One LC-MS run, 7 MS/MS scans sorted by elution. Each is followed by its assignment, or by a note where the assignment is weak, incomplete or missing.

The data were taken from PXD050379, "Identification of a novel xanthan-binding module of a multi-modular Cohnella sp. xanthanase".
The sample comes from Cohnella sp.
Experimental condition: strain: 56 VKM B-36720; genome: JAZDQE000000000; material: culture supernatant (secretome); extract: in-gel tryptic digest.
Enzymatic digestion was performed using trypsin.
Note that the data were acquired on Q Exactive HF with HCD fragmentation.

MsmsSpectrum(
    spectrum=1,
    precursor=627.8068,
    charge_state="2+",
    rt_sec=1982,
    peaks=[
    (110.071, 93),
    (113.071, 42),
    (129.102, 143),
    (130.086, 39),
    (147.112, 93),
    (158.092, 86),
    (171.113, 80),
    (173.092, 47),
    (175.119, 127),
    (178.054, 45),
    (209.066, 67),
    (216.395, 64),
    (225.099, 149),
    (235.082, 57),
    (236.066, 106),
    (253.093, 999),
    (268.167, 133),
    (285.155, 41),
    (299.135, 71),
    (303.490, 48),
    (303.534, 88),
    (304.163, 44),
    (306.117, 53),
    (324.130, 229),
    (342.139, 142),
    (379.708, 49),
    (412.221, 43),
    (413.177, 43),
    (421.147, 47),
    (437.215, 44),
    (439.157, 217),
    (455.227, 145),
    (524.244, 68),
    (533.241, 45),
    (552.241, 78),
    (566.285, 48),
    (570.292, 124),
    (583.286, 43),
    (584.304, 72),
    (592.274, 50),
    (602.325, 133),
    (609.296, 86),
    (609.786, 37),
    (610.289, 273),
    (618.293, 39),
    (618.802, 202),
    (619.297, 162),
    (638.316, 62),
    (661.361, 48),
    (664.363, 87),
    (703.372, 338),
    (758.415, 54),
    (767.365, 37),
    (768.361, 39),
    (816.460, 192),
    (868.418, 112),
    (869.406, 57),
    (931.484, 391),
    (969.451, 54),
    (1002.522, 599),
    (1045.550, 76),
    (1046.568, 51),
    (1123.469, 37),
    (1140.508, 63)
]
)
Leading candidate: none found
Observed mass: 1253.599 Da

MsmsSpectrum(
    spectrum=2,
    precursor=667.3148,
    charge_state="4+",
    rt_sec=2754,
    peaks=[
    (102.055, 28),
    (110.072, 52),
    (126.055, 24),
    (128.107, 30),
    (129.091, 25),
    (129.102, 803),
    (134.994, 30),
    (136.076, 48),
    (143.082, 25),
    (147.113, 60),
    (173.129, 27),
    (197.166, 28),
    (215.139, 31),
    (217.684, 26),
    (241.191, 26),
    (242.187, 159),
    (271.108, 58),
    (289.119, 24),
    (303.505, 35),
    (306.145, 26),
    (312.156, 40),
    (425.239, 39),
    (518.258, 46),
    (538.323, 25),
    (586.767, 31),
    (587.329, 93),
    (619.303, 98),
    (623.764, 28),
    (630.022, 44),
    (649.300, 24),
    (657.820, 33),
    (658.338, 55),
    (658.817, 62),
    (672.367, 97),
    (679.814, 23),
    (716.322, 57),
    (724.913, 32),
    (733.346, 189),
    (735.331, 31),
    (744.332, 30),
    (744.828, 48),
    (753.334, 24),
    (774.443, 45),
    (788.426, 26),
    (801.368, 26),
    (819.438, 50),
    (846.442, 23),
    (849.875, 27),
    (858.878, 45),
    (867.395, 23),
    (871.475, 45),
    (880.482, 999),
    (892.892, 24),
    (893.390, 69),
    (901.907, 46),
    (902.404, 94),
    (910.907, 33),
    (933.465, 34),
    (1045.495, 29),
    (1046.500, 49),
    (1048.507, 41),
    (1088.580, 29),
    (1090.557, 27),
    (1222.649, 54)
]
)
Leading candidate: (ac)-QYETDHPNVHIELDSLNTDQQK (confidence 0.35); else none of these (confidence 0.65)
Observed mass: 2665.230 Da
Explained peaks:
Imm-E 102.055
Imm-H 110.072
y1-H2O 129.102
Imm-Y 136.076
a1 143.082
y1 147.113
a2 306.145
y4 518.258
y5 619.303
b10-NH3²⁺ 623.764
b11-H2O²⁺ 679.814
y6-NH3 716.322
y6 733.346
b12-H2O²⁺ 744.332
b12-NH3²⁺ 744.828
b12²⁺ 753.334
b13-NH3²⁺ 801.368
y7 846.442
b14-NH3²⁺ 858.878
b14²⁺ 867.395
b15-H2O²⁺ 901.907
b15-NH3²⁺ 902.404
b15²⁺ 910.907
y8 933.465
y9 1048.507

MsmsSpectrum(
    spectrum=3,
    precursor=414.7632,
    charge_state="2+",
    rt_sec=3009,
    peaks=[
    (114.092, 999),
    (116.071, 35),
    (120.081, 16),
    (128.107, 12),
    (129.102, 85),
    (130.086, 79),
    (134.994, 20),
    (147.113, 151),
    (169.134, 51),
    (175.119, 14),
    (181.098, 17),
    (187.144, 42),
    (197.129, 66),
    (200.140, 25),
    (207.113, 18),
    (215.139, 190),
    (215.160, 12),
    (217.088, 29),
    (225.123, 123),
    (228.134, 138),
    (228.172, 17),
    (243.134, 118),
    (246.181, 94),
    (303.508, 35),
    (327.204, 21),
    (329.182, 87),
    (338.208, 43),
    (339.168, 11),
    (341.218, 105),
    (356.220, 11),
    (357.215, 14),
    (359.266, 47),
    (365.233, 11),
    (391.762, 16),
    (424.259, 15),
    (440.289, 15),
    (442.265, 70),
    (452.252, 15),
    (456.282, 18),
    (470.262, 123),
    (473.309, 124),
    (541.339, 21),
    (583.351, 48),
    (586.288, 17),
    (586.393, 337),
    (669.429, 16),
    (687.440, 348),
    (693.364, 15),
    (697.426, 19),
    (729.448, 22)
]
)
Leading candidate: (ac)-VTLNIVK (confidence 0.80); else (ac)-VTINLVK (confidence 0.10)
These differ only by I and L, which have the same mass.
Observed mass: 827.512 Da
Explained peaks (first sequence):
a1 114.092
y1-H2O 129.102
y1-NH3 130.086
y1 147.113
LN-CO internal 200.140
a2 215.139
b2-H2O 225.123
LN internal 228.134
y2-H2O 228.172
b2 243.134
y2 246.181
NIV internal 327.204
TLN internal 329.182
b3-H2O 338.208
LNI internal 341.218
b3 356.220
y3 359.266
LNIV internal 440.289
a4 442.265
b4-H2O 452.252
y4-NH3 456.282
b4 470.262
y4 473.309
b5 583.351
y5 586.393
y6-H2O 669.429
y6 687.440

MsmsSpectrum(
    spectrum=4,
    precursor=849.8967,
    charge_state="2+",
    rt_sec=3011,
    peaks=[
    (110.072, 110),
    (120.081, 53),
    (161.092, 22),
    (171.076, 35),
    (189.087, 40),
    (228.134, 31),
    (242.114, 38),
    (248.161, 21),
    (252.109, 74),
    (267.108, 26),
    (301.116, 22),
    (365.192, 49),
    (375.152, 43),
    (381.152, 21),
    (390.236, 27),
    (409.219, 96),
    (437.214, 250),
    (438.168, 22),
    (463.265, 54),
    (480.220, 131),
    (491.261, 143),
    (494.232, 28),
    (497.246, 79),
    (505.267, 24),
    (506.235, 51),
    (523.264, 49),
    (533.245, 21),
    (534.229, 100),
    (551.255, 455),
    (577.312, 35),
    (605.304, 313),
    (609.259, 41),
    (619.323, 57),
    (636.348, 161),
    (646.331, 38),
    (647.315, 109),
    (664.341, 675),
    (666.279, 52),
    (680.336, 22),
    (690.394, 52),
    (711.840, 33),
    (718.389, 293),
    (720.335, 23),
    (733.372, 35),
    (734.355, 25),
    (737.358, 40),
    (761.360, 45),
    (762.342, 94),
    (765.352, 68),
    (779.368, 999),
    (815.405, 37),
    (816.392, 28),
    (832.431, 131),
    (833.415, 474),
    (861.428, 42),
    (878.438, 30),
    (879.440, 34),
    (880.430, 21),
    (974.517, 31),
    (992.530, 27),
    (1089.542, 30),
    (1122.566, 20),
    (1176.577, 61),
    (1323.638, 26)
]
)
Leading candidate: TSADFSDLQDLDAATK via the M+1 peak (confidence 0.90)
Modifications: none; Calculated mass: 1696.7792 Da; Observed mass: 1697.779 Da (M+1 peak)
Explained peaks:
Imm-F 120.081
a2 161.092
b2-H2O 171.076
b2 189.087
b3-H2O 242.114
y2 248.161
b4 375.152
y4 390.236
y5 505.267
b6 609.259
y7 733.372
y8 861.428
y9 974.517
y10 1089.542
y11 1176.577
y12 1323.638

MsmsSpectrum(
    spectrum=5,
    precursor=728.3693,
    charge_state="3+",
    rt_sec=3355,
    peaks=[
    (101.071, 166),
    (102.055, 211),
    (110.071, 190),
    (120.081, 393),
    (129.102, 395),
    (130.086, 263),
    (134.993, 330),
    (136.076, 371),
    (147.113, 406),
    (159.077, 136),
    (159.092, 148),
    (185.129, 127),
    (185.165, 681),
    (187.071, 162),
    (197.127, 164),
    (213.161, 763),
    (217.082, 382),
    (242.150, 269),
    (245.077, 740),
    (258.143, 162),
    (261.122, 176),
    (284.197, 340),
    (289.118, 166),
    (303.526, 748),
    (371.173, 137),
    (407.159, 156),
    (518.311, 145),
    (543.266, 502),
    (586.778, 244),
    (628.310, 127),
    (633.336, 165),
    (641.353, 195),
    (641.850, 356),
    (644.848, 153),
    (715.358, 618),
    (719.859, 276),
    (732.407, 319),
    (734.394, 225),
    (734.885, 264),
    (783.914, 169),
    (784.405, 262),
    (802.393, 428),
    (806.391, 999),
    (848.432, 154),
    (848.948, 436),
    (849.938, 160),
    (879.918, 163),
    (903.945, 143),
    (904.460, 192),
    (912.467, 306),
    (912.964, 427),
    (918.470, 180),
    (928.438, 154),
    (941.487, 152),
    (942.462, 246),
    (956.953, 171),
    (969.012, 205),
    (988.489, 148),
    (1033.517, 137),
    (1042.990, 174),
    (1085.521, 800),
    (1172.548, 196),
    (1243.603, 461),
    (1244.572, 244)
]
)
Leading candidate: DEIQEVADFRGDSFLLAQK via the M+2 peak (confidence 0.90)
Modifications: none; Calculated mass: 2180.0750 Da; Observed mass: 2182.086 Da (M+2 peak)
Explained peaks:
Imm-Q 101.071
Imm-E 102.055
Imm-F 120.081
y1-H2O 129.102
y1-NH3 130.086
y1 147.113
a2 217.082
b2 245.077
y2-NH3 258.143
GDSF internal 407.159
y11²⁺ 641.353
y11²⁺ iso1 641.850
y13²⁺ 734.394
y14²⁺ 783.914
y15²⁺ 848.432
y16-NH3²⁺ 903.945
y8-NH3 904.460
y16²⁺ 912.467
y16²⁺ iso1 912.964
y17²⁺ 969.012
y18²⁺ 1033.517

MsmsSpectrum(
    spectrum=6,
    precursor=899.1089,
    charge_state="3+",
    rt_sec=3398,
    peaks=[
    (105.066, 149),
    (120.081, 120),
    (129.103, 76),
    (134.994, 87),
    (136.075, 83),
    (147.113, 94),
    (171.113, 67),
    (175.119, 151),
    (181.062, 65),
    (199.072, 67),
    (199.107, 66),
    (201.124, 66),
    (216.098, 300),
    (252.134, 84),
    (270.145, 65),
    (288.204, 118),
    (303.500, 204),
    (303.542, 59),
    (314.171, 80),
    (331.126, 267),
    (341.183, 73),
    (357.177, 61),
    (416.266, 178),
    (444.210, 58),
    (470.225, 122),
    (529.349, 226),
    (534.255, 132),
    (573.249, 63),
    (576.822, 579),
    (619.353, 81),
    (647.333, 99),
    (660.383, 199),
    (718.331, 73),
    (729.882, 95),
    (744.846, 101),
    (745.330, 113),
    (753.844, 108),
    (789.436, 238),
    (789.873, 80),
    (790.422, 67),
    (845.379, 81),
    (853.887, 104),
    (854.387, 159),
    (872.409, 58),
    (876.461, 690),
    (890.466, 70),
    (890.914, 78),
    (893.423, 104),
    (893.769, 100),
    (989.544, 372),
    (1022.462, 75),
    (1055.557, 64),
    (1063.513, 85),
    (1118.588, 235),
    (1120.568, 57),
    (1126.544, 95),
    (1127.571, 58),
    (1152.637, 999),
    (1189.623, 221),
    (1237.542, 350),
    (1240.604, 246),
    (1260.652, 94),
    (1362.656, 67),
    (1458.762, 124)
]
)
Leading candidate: SQDLEQHANAE(me)PTAAELSEMLQIR (confidence 0.70); else SQDLE(me)QHANAEPTAAELSEMLQIR (confidence 0.10); else none of these (confidence 0.20)
Localization is not certain.
Observed mass: 2694.305 Da
Explained peaks (first sequence):
PT-CO internal 171.113
y1 175.119
b2-NH3 199.072
PT internal 199.107
LS internal 201.124
b2 216.098
PTA-H2O internal 252.134
PTA internal 270.145
y2 288.204
AEL internal 314.171
b3 331.126
PTAA internal 341.183
QDL internal 357.177
y3 416.266
b4 444.210
PTAAE internal 470.225
y4 529.349
b5 573.249
y5 660.383
b13²⁺ 718.331
y13²⁺ 729.882
b14-H2O²⁺ 744.846
b14-NH3²⁺ 745.330
b14²⁺ 753.844
y6 789.436
b16-NH3²⁺ 845.379
b16²⁺ 853.887
b16²⁺ iso1 854.387
y7 876.461
prec-NH3³⁺ 893.423
y8 989.544
y9 1118.588
y20²⁺ 1126.544
y10 1189.623
b11 1237.542
y22²⁺ 1240.604
y11 1260.652
y13 1458.762

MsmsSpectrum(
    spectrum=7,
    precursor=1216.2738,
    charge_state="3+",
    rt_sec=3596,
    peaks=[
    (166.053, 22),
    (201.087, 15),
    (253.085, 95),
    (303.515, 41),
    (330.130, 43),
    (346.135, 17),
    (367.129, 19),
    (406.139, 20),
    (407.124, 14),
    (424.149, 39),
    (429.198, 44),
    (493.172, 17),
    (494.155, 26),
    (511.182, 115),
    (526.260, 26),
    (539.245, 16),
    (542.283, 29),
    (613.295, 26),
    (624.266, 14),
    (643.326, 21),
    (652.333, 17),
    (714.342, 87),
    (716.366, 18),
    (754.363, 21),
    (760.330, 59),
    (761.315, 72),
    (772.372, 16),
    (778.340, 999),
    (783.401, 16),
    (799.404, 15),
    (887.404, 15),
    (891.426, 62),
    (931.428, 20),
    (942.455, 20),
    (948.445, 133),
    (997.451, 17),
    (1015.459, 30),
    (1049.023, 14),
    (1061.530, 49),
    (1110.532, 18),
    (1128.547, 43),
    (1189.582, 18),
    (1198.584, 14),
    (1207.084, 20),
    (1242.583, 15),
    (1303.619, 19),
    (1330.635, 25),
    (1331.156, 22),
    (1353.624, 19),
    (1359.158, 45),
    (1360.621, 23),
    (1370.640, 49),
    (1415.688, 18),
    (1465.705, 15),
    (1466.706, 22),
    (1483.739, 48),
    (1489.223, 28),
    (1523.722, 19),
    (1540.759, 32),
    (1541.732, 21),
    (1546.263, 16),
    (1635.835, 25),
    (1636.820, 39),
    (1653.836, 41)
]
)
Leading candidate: IEN(deam)AGAIFLGPYSSEPVGDYFAGPNHILPTNGTAR (confidence 0.35); else IENAGAIFLGPYSSEPVGDYFAGPNHILPTNGTAR via the M+1 peak (confidence 0.20); else none of these (confidence 0.45)
A deamidated peptide is hard to tell from a heavier isotope of the unmodified one.
Observed mass: 3645.800 Da
Explained peaks (first sequence):
b4 429.198
b6-H2O 539.245
b7-H2O 652.333
y7 716.366
y18-NH3²⁺ 942.455
y20²⁺ 1049.023
y25²⁺ 1330.635
y27²⁺ 1415.688
y28²⁺ 1489.223